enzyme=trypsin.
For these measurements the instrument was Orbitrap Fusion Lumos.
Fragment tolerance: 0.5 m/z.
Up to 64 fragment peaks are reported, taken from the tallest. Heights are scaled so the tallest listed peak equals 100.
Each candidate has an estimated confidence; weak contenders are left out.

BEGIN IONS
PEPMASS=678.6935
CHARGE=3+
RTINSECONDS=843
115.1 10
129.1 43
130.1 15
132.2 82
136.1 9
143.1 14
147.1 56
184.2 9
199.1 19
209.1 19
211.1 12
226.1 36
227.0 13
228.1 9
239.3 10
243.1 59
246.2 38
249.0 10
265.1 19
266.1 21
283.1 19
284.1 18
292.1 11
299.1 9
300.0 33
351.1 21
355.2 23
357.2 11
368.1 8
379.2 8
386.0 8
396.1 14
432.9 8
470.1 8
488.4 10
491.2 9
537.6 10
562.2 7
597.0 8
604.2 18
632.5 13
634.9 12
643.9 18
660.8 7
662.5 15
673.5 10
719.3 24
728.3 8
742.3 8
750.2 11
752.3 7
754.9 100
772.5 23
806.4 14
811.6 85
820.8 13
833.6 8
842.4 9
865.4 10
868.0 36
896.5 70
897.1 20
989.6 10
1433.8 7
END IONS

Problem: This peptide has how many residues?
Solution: 17 residues long.

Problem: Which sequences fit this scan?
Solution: NQGIIALSYRDWEEIVK (confident, 99%)

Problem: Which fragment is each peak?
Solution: [(147.1, "y1"), (246.2, "y2"), (488.4, "y4"), (537.6, "y8 2+"), (719.3, "y11 2+"), (754.9, "y12 2+"), (811.6, "y13 2+"), (868.0, "y14 2+"), (896.5, "y15 2+"), (243.1, "b2"), (300.0, "b3"), (129.1, "y1-H2O"), (226.1, "b2-NH3"), (283.1, "b3-NH3"), (396.1, "b4-NH3"), (136.1, "imm Y")]